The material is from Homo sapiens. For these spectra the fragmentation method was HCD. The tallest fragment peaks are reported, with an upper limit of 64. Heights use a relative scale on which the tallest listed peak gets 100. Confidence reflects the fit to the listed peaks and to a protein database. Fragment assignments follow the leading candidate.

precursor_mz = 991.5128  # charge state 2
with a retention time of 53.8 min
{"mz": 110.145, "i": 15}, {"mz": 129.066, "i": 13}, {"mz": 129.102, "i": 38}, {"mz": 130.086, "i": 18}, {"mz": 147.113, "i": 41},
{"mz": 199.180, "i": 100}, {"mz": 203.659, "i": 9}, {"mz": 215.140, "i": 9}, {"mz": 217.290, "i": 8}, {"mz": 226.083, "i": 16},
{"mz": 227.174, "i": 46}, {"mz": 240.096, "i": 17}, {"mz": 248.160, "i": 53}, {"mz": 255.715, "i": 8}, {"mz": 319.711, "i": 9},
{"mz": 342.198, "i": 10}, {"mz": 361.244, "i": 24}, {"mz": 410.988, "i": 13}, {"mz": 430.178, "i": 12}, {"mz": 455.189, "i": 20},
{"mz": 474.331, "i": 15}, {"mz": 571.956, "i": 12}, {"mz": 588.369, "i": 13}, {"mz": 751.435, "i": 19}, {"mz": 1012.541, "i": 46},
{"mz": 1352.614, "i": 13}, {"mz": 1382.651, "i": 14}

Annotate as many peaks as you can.
199.180 is a2 | 248.160 is y2 | 227.174 is b2 | 1012.541 is y8 | 147.113 is y1 | 129.102 is y1-H2O | 361.244 is y3 | 751.435 is y6 | 130.086 is y1-NH3 | 474.331 is y4 | 588.369 is y5 | 215.140 is internal LT

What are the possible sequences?
IIEQNTDGVNFYNILTK [99%]

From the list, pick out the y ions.
y1, y2, y3, y4, y5, y6 and y8.

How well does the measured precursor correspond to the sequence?
m/z calculated: 991.5151. Resulting error: -2.3 ppm.

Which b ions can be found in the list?
b2.

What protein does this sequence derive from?
Retinoid-inducible serine carboxypeptidase (SCPEP1, Q9HB40), residues 259 to 275.